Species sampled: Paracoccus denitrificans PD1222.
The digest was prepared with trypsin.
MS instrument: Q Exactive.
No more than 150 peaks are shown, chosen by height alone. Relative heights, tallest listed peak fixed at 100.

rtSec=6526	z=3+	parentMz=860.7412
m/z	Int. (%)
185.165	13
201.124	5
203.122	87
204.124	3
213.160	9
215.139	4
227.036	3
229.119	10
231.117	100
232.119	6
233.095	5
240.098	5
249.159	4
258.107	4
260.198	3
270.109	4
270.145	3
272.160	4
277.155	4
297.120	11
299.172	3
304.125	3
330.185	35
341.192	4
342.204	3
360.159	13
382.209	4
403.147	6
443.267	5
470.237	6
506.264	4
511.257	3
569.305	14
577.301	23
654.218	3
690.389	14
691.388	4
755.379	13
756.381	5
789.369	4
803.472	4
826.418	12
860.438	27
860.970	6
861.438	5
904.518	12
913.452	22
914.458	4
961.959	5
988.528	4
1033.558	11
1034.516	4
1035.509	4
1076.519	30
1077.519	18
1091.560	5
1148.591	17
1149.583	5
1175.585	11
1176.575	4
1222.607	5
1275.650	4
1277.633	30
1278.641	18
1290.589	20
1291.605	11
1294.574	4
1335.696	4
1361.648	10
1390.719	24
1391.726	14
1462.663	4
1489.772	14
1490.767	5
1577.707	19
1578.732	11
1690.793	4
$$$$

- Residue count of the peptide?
  Residue count: 23.

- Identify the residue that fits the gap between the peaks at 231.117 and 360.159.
  The spacing comes out at 129.042. That corresponds to glutamate (E), residue mass 129.043.

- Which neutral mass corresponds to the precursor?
  Result 2579.202 Da; calc: (m/z − 1.00728) × 3.

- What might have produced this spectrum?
  MVEQGLTMIDTADVYSAWVEGHK (confidence 0.99)

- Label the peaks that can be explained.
  341.19 y3, 470.24 y4, 569.31 y5, 755.38 y6, 826.42 y7, 913.45 y8, 1076.52 y9, 1175.59 y10, 1361.65 y12, 1577.71 y14, 789.37 y14 2+, 1690.79 y15, 961.96 y17 2+, 231.12 b2, 360.16 b3, 1290.59 b12, 203.12 a2, 201.12 int(VE-CO), 215.14 int(LT), 229.12 int(VE), 233.10 int(TM), 240.10 int(EQ-H2O), 258.11 int(EQ), 272.16 int(GLT), 299.17 int(QGL), 403.15 int(DTAD), 204.12 a2 iso1, 232.12 b2 iso1, 756.38 y6 iso1, 914.46 y8 iso1, 1077.52 y9 iso1

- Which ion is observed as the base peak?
  The peak at m/z 231.117 comes from b2, that is, the first 2 residues (MV), charge 1+.

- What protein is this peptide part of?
  Aldo/keto reductase (Pden_5044, A1BC60), residues 39 to 61.

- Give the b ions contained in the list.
  b2, b3 and b12.